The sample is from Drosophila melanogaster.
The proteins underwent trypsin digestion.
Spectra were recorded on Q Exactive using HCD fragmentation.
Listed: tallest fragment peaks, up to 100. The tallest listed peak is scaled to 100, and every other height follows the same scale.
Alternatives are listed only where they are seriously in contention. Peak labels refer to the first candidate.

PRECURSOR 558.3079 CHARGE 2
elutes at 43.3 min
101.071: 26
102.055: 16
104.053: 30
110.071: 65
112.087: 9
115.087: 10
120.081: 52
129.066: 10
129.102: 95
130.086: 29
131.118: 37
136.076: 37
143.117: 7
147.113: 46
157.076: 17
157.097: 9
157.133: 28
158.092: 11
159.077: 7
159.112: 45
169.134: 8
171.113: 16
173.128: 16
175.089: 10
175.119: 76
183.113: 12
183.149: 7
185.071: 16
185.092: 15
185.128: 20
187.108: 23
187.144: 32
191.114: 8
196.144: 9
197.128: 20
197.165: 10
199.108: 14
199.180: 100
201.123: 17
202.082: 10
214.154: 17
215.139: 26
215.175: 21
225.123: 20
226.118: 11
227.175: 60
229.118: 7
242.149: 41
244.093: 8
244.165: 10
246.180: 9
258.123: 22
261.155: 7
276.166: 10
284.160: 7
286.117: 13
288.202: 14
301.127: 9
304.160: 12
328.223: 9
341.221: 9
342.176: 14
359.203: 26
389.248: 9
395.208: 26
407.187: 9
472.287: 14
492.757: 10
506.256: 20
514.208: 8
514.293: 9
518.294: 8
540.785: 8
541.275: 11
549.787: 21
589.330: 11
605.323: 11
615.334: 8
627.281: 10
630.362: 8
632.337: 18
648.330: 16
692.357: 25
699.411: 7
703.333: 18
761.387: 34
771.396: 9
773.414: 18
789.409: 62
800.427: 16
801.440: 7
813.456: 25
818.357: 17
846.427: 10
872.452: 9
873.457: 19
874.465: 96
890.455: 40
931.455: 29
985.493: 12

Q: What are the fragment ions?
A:
101.071  Imm-Q
102.055  Imm-E
112.087  Imm-R-NH3
158.092  y1-NH3+
175.119  y1+
214.154  a2+
225.123  b2-NH3+
242.149  b2+
276.166  y2+
389.248  y3+
492.757  y8-H2O++
518.294  y4+
549.787  precursor-NH3++
632.337  y5+
761.387  y6+
874.465  y7+
985.493  y8-NH3+

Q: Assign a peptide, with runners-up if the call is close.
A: LQLENEITR
Confidence: 0.99

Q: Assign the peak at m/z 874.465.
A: That peak, m/z 874.465, is y7+: the last 7 residues (LENEITR), charge 1+.

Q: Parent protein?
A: Guanylate kinase-associated protein mars (mars, Q7K3L1), residues 578 to 586.